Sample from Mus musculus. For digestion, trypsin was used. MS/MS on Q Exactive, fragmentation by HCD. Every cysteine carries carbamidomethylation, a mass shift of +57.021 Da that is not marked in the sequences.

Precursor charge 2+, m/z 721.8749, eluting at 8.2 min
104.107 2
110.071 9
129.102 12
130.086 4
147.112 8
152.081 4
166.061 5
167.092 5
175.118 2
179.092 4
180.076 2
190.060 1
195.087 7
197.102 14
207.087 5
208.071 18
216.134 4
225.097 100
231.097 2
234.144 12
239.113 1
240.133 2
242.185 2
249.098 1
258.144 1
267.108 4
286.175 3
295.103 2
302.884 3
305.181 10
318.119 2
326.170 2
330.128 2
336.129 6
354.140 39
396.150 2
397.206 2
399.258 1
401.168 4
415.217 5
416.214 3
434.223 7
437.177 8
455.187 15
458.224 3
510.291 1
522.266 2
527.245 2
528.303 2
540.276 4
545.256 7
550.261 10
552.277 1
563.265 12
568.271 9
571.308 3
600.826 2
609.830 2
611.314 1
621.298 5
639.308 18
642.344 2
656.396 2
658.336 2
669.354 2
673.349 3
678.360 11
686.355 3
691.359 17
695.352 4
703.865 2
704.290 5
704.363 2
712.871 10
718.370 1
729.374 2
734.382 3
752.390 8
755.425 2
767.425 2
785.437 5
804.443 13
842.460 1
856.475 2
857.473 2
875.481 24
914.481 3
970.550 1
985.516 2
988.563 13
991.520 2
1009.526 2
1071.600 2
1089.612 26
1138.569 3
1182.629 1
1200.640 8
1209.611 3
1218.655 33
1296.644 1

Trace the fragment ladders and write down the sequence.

Since the precursor at m/z 721.8749 has charge 2+, its neutral mass is 1441.735 Da.

We read the y series from the C-terminus, starting from water plus a proton (19.018):
y1 147.112: +128.094 = K
y2 234.144: +87.032 = S
y3 305.181: +71.037 = A
y4 434.223: +129.042 = E
y5 563.265: +129.042 = E
y6 691.359: +128.094 = K
y7 804.443: +113.084 = L/I
y8 875.481: +71.038 = A
y9 988.563: +113.082 = L/I
y10 1089.612: +101.049 = T
y11 1218.655: +129.043 = E
Remainder from the last y ion to MH+: 224.09 = a gap that may be H + S (this step gives no order)

b series, N-terminal residue first, counted from a proton (1.007):
b2 225.097: +224.090 = a gap that may be H + S (this step gives no order)
b3 354.140: +129.043 = E
b4 455.187: +101.047 = T
b5 568.271: +113.084 = L/I
b6 639.308: +71.037 = A
b7 752.390: +113.082 = L/I
b9 1009.526: +257.136 = a gap that may be A + W, or E + K, or R + T (this step gives no order)
b10 1138.569: +129.043 = E
b11 1209.611: +71.042 = A
b12 1296.644: +87.033 = S
From: last b ion; to: whole peptide (MH+ - H2O); difference: 128.09 = K

These steps get as far as (224.090 Da)ETLALKEEASK, leaving the gaps open. Each L may be isoleucine.

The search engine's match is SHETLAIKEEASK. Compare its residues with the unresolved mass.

SH accounts for the 224.090 gap (calc. 224.091).
The peptide's calculated mass is 1441.741 Da.

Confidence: high, 99%
Assigned peaks: 110.071 [imm(H)]; 129.102 [y1-H2O]; 130.086 [y1-NH3]; 147.112 [y1]; 197.102 [a2]; 207.087 [b2-H2O]; 216.134 [y2-H2O]; 225.097 [b2]; 231.097 [int. ET]; 234.144 [y2]; 239.113 [int. HE-CO]; 240.133 [int. KE-H2O]; 242.185 [int. IK]; 249.098 [int. HE-H2O]; 258.144 [int. KE]; 267.108 [int. HE]; 286.175 [int. TLA]; 305.181 [y3]; 330.128 [int. EEA]; 336.129 [b3-H2O]; 354.140 [b3]; 399.258 [int. TLAI]; 415.217 [int. ETLA]; 416.214 [y4-H2O]; 434.223 [y4]; 437.177 [b4-H2O]; 455.187 [b4]; 458.224 [int. KEEA]; 540.276 [a5]; 545.256 [y5-H2O]; 550.261 [b5-H2O]; 563.265 [y5]; 568.271 [b5]; 600.826 [y11-H2O(2+)]; 609.830 [y11(2+)]; 611.314 [a6]; 621.298 [b6-H2O]; 639.308 [b6]; 669.354 [y12-H2O(2+)]; 673.349 [y6-H2O]; 678.360 [y12(2+)]; 691.359 [y6]; 712.871 [precursor-H2O(2+)]; 734.382 [b7-H2O]; 752.390 [b7]; 804.443 [y7]; 857.473 [y8-H2O]; 875.481 [y8]; 970.550 [y9-H2O]; 988.563 [y9]; 991.520 [b9-H2O]; 1009.526 [b9]; 1071.600 [y10-H2O]; 1089.612 [y10]; 1138.569 [b10]; 1200.640 [y11-H2O]; 1209.611 [b11]; 1218.655 [y11]; 1296.644 [b12]